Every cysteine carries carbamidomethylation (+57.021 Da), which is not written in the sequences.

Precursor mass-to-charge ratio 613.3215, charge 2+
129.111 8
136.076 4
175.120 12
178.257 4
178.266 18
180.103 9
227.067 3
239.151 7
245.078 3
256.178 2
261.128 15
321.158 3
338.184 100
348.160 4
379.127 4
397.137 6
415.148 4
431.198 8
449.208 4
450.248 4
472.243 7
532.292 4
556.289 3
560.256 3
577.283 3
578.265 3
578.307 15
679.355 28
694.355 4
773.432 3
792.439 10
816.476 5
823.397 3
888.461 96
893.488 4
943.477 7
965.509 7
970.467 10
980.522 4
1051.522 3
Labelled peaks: [(136.076, "Y immonium"), (175.120, "y1"), (239.151, "b2-NH3"), (256.178, "b2"), (321.158, "y2-NH3"), (338.184, "y2"), (532.292, "b4"), (694.355, "y5"), (773.432, "b6"), (823.397, "y6"), (888.461, "b7"), (970.467, "y7"), (1051.522, "b8")]
Candidates:
1. VRFELQDYR [99%]
Elemental formula: C55H84N16O16
Monoisotopic mass: 1224.6251 Da
Error: +2.7 ppm
Bonds covered: 6 of 8
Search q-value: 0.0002
Residues the ladder does not order: V1-R2, L5-Q6
Another precursor seems to contribute: EDSTLTGAFQR, 2+, precursor 612.80. Ions: b2 245.078, y3 450.248, y5 578.307, y6 679.355, y7 792.439, y8 893.488, y9 980.522

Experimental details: Source species: Rhizobium etli CFN 42. Experimental condition: strain: CFN42; material: bacteroids from root nodules; setting: symbiosis with Phaseolus vulgaris; time: 18 days post-inoculation. Digestion: trypsin. Fragmentation was carried out by HCD, with LTQ as the instrument.